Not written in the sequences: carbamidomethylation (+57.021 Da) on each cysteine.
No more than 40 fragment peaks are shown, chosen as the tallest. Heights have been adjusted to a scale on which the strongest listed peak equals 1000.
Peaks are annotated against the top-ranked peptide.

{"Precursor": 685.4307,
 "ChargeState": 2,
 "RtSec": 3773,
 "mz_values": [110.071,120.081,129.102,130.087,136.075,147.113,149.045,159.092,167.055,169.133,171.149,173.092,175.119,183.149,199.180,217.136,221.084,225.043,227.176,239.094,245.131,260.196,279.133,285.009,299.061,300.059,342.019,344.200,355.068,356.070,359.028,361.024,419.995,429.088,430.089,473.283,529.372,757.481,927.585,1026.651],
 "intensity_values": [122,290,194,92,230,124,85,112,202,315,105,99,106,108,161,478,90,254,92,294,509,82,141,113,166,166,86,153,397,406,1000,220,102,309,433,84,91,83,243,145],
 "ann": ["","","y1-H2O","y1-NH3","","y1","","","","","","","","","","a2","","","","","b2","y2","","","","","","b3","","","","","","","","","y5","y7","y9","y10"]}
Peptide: IMVVGLVELGVLK 0.99
Modifications: none
Monoisotopic mass: 1368.8414 Da
Precursor error: +3.9 ppm
Matched intensity: 26%
Bonds covered: 7 of 12

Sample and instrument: The peptides come from proteins digested with trypsin. For these measurements the instrument was Q Exactive and fragmentation was done by HCD.